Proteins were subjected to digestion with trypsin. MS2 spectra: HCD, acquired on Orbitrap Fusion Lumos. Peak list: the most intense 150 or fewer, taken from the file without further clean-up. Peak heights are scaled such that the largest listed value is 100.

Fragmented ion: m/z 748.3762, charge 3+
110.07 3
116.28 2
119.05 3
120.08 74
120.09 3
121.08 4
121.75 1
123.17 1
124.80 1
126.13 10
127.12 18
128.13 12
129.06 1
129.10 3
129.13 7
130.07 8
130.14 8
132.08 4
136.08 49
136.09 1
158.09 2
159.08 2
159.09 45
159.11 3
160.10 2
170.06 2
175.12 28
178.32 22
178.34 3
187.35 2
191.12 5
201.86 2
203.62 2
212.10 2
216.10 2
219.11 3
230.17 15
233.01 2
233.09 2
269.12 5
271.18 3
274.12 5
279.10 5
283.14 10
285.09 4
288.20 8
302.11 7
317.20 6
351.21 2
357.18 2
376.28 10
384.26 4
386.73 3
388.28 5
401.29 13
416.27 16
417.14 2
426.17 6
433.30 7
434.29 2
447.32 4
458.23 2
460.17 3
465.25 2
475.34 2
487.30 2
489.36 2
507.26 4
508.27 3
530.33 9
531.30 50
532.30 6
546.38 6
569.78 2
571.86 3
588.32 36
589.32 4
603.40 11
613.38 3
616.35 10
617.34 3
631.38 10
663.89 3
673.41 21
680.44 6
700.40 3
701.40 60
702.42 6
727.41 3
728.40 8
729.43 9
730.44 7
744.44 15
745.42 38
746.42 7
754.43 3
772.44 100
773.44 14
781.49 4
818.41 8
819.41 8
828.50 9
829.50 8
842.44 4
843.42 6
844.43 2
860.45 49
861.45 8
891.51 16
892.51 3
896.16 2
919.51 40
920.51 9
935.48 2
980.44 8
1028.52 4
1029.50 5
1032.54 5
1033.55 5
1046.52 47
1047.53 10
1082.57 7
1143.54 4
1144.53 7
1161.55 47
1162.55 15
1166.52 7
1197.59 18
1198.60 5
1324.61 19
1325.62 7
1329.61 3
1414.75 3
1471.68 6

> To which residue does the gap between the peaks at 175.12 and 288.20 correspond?
Delta = 113.08; match: leucine or isoleucine (L/I) (residue mass 113.08).

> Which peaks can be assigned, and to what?
120.08: imm(F) | 121.08: imm(F)+i | 126.13: reporter | 127.12: reporter | 128.13: reporter | 129.13: reporter | 130.14: reporter | 136.08: imm(Y) | 158.09: y1-NH3 | 159.09: imm(W) | 160.10: imm(W)+i | 175.12: y1 | 191.12: AF-CO internal | 216.10: NT internal | 219.11: AF internal | 230.17: tag ion | 271.18: y2-NH3 | 274.12: DW-CO internal | 279.10: YD internal | 288.20: y2 | 302.11: DW internal | 317.20: b1 | 357.18: N[Deamidated]GLA internal | 384.26: y3-NH3 | 388.28: a2 | 401.29: y3 | 416.27: b2 | 417.14: DWD internal | 426.17: FYD internal | 458.23: NTEL internal | 460.17: DNTE internal | 530.33: y4 | 531.30: b3 | 532.30: b3+i | 588.32: b4 | 589.32: b4+i | 631.38: y5 | 673.41: a5 | 701.40: b5 | 727.41: y6-H2O | 728.40: y6-NH3 | 744.44: a6 | 745.42: y6 | 746.42: y6+i | 754.43: b6-H2O | 772.44: b6 | 773.44: b6+i | 842.44: y7-H2O | 843.42: y7-NH3 | 860.45: y7 | 861.45: y7+i | 891.51: a7 | 892.51: a7+i | 919.51: b7 | 920.51: b7+i | 1028.52: y8-H2O | 1029.50: y8-NH3 | 1046.52: y8 | 1047.53: y8+i | 1082.57: b8 | 1143.54: y9-H2O | 1144.53: y9-NH3 | 1161.55: y9 | 1162.55: y9+i | 1197.59: b9 | 1198.60: b9+i | 1324.61: y10 | 1325.62: y10+i | 1471.68: y11

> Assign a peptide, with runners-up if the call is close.
1. [TMT6plex]-SVN[Deamidated]GLAFYDWDNTELIR - near certain, 99%

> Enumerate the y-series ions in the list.
y1, y2, y3, y4, y5, y6, y7, y8, y9, y10 and y11.

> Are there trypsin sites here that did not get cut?
No site was missed.

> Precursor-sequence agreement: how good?
Theory gives m/z 748.3776; the error is then -1.8 ppm.

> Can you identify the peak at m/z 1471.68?
The peak at m/z 1471.68 is the ion y11, which here means the last 11 residues (FYDWDNTELIR), charge 1+.